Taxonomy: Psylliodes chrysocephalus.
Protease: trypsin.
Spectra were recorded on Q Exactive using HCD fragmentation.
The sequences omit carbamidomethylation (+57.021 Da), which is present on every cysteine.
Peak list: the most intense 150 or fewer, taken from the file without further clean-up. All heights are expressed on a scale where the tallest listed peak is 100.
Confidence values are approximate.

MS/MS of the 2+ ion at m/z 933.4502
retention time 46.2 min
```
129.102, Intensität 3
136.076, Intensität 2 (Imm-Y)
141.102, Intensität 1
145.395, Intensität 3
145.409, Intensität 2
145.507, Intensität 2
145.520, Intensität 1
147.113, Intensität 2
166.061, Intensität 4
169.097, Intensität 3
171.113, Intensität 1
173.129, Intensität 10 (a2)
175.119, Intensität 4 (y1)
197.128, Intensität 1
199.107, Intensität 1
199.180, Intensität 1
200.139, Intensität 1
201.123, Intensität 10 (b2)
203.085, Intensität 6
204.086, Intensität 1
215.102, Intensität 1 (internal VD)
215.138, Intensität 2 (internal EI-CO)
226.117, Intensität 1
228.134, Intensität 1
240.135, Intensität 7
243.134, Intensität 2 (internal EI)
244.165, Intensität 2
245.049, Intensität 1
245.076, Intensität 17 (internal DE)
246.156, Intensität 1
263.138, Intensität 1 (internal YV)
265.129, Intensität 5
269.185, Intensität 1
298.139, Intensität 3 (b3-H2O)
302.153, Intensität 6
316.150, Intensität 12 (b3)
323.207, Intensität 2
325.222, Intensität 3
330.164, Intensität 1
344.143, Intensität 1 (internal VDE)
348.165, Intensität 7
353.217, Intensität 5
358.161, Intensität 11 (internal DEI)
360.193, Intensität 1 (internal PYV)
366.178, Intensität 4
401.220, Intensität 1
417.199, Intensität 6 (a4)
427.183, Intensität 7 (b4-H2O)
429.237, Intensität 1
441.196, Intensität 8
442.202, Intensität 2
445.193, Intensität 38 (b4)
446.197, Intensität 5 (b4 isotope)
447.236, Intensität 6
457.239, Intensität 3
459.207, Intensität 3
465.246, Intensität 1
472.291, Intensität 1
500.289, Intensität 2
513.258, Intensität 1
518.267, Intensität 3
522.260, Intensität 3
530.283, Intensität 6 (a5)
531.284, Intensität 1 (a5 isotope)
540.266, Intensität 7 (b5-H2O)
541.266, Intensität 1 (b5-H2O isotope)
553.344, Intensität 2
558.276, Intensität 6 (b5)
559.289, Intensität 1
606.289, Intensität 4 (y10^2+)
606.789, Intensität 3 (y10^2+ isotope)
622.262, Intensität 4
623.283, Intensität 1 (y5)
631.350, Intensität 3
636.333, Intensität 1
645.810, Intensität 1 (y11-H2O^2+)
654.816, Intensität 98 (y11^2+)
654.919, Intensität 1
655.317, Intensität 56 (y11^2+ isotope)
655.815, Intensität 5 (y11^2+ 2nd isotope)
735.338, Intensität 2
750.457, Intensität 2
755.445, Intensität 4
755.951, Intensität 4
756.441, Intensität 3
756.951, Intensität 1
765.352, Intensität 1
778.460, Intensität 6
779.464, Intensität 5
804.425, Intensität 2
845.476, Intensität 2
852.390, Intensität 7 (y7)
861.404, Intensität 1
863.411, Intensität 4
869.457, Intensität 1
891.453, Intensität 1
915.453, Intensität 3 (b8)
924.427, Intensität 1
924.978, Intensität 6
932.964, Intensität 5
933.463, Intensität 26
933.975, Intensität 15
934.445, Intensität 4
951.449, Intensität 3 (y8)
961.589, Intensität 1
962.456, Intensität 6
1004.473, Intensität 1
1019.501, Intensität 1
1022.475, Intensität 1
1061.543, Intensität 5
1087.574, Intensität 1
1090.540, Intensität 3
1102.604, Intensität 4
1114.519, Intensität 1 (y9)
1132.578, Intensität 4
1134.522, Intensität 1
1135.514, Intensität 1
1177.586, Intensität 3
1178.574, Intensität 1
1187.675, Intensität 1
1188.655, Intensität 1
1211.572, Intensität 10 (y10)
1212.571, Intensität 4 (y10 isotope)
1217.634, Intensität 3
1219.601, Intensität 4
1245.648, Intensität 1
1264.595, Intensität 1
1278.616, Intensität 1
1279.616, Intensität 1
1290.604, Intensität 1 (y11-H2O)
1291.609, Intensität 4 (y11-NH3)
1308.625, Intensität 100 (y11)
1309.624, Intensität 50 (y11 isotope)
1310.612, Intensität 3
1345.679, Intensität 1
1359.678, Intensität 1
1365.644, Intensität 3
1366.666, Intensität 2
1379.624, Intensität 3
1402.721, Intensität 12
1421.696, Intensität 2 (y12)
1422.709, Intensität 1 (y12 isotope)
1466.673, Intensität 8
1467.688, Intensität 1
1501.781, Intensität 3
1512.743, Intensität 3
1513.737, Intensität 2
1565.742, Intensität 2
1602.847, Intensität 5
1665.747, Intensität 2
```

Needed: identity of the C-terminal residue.
The residue is arginine (R).

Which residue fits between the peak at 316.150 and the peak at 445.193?
A residue mass of 129.043, that of glutamate (E), matches the observed gap of 129.043.

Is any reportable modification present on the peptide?
None to report.

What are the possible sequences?
TVDEIPPYVTQSTMER
Assignment confidence: 0.99
Lower-ranked matches: -

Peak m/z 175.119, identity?
The identity of the m/z 175.119 peak is y1: the last residue (R), charge 1+.

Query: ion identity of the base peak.
The ion y11 gives the peak at m/z 1308.625; it corresponds to the last 11 residues (PPYVTQSTMER), charge 1+.